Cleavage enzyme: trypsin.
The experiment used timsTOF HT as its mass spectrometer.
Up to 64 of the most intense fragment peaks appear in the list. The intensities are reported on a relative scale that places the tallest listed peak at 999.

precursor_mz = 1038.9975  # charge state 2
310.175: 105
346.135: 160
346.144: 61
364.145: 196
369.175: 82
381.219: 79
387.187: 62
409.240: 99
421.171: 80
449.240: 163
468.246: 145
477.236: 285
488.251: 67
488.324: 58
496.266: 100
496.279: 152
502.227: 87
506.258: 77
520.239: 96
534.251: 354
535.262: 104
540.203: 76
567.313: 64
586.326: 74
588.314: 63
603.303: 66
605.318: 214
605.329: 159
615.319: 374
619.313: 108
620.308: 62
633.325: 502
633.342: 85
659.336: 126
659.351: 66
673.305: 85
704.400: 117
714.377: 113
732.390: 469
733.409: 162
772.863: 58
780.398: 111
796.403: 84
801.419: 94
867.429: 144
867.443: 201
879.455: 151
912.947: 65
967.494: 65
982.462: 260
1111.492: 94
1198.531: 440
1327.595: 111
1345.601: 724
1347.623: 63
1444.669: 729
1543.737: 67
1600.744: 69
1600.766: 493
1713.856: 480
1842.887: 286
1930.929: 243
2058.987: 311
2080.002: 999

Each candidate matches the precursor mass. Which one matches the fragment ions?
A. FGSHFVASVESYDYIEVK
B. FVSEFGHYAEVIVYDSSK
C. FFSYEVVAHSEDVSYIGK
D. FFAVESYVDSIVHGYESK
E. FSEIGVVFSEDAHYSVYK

Answer: E

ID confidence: 0.99
Interpreted peaks:
310.175,y2
346.144,b3-18
364.145,b3
387.187,internal SEIG
409.240,y3
449.240,a4
477.236,b4
496.279,y4
506.258,a5
534.251,b5
605.329,a6
615.319,b6-18
633.325,b6
659.336,y5
673.305,y11^2+
704.400,a7
714.377,b7-18
732.390,b7
796.403,y6
867.429,y7
879.455,b8
912.947,y16-18^2+
982.462,y8
1111.492,y9
1198.531,y10
1327.595,y11-18
1345.601,y11
1444.669,y12
1543.737,y13
1600.766,y14
1713.856,y15
1842.887,y16